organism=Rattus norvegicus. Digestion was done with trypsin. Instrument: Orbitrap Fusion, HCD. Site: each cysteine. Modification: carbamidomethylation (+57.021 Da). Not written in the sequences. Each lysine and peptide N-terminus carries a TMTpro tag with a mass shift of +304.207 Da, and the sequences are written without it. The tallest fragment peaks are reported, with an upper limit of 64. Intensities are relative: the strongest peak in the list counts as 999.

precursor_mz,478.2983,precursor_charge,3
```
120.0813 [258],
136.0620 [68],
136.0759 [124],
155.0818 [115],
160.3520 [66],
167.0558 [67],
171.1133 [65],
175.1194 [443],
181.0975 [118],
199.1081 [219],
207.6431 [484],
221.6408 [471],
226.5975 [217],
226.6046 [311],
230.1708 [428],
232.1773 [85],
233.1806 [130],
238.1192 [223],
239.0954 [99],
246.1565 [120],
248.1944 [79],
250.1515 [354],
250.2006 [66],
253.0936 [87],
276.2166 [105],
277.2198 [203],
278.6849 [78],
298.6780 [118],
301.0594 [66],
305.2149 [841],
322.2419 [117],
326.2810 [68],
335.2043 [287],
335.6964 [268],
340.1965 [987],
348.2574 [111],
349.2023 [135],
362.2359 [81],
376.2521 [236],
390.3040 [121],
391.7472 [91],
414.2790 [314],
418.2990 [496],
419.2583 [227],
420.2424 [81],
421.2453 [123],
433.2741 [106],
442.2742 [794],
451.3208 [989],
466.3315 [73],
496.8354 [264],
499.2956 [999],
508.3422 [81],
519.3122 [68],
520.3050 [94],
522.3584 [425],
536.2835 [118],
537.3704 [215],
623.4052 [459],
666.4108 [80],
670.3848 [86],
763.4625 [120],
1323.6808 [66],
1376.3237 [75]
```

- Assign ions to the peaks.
  m/z 155.0818: int GP
m/z 171.1133: int PT-CO
m/z 181.0975: int PT-H2O
m/z 199.1081: int PT
m/z 221.6408: b1 2+
m/z 250.1515: b2 2+
m/z 298.6780: b3 2+
m/z 305.2149: whole tag
m/z 340.1965: b4-H2O 2+
m/z 349.2023: b4 2+
m/z 414.2790: a1
m/z 442.2742: b1
m/z 451.3208: y1
m/z 499.2956: b2
m/z 522.3584: y2
m/z 623.4052: y3

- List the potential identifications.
  HGPTITAK
Chance of being right: 98%

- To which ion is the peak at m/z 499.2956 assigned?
  The peak at m/z 499.2956 comes from b2, that is, the first 2 residues (HG), charge 1+.

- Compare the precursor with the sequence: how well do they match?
  Calculation gives m/z 478.2971, hence an error of +2.5 ppm.

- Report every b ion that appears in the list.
  b1, b2, b3 and b4.

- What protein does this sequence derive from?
  Protein AMBP (Ambp, Q64240), residues 141 to 148.